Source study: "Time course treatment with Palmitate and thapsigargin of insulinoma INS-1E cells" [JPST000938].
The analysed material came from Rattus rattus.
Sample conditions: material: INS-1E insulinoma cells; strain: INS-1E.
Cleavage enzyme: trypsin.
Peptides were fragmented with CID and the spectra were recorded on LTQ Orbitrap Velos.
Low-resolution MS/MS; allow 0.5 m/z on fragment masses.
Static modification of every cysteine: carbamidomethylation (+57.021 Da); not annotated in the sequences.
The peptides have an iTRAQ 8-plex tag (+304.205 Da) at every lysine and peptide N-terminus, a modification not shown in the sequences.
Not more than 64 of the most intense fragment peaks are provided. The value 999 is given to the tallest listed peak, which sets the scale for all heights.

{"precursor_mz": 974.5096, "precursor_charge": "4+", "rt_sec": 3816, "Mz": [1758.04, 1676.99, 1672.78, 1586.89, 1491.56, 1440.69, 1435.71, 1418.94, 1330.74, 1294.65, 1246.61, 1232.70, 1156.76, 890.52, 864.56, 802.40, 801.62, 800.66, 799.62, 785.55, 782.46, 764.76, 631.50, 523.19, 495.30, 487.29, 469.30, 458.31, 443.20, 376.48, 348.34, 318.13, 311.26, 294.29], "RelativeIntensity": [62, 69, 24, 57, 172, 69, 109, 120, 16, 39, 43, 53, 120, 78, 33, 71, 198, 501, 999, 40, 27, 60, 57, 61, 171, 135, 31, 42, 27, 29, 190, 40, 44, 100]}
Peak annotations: 458.31 = y4 | 799.62 = y7 +PPF | 1156.76 = y10 +IED | 376.48 = b1 +A | 1418.94 = b9 | 1491.56 = b20^2 | 294.29 = y5-18^2 | 348.34 = a1 | 495.30 = a2 | 800.66 = y7 isotope
Likeliest peptide: AFEM[Oxidation]EFDLDKALEEVPIHIEDPPFPSVR
Match confidence: strong, 90%
Molecular formula: C164[13C]14H272N40[15N]2O53S | Calculated monoisotopic mass: 3894.0011 Da | Cleavages seen: 6 of 27 | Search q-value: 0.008 | Measured neutral mass: 3894.009 Da